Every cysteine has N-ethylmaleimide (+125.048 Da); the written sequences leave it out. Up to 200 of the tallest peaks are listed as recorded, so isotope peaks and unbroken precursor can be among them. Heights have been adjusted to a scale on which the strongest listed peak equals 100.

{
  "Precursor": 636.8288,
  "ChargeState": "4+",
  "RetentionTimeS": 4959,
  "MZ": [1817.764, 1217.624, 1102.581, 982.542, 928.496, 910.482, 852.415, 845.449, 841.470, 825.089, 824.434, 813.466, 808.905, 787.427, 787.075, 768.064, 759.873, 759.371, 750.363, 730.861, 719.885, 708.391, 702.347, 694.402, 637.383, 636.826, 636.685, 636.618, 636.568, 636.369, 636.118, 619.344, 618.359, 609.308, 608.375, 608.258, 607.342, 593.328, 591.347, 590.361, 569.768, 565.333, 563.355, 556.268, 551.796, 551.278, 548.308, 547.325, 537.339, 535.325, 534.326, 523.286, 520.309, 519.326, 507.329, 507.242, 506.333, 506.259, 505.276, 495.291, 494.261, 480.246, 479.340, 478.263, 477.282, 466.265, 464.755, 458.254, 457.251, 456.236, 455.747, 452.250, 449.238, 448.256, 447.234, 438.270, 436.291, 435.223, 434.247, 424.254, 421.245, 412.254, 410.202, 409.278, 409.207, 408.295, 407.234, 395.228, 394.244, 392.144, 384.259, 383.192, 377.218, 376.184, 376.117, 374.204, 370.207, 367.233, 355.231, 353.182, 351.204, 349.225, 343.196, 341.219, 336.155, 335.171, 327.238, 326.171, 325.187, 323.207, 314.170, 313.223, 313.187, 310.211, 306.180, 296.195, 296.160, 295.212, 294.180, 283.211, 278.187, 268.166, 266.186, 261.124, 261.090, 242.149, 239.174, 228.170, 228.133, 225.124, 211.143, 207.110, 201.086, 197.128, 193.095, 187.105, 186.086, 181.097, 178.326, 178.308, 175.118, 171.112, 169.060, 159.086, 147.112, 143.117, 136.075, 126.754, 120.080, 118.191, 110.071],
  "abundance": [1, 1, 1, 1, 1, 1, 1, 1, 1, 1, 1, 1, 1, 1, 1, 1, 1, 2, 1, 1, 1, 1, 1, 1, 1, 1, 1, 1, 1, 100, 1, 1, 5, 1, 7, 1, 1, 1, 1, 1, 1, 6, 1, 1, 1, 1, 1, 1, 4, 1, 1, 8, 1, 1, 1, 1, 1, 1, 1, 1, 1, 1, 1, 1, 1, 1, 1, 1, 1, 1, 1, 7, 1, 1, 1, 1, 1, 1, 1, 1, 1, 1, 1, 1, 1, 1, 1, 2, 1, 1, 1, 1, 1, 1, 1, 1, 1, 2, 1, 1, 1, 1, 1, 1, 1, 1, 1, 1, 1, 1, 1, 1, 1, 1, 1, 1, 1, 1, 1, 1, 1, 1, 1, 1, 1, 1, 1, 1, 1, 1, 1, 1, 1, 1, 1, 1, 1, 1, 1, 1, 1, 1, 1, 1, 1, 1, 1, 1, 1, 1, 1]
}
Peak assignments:
110.071	immonium H
120.080	immonium F
147.112	y1
169.060	b2-NH3
186.086	b2
228.170	y2-H2O
455.747	b9-H2O^2
456.236	b9-NH3^2
464.755	b9^2
505.276	b10-H2O^2
523.286	y9^2
551.796	y10^2
609.308	y11^2
636.826	prec^4
694.402	b7
702.347	y12^2
708.391	y6
730.861	y13^2
750.363	b15^2
759.371	y14^2
759.873	y14^2 M+1
768.064	y21^3
787.075	y22^3
808.905	y15^2
813.466	a8
824.434	b8-NH3
825.089	y23^3
841.470	b8
845.449	y7
852.415	y16^2
910.482	b9-H2O
928.496	b9
1102.581	y10
1217.624	y11
Top hit: ANGVRPVFSVGGWDGSLHFSDLVK
Probability: 85%
Competing matches: ANGVRPVFSVGGWDGSIHFSDLVK 10%
Mass alone cannot separate the I and L versions.
Modifications: none
Backbone bonds with an ion: 15 of 23
Precursor neutral mass: 2543.286 Da

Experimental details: Organisms in this study: Yarrowia lipolytica and Rhodotorula toruloides. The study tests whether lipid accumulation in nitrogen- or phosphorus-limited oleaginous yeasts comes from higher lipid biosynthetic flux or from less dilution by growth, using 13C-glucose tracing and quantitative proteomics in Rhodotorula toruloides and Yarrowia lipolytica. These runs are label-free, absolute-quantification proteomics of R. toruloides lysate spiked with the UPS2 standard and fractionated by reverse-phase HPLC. Sample details: strain: IFO0880; material: cells; method: label-free data-dependent acquisition, Orbitrap Fusion Lumos. The protease used was trypsin. The experiment used HCD for fragmentation.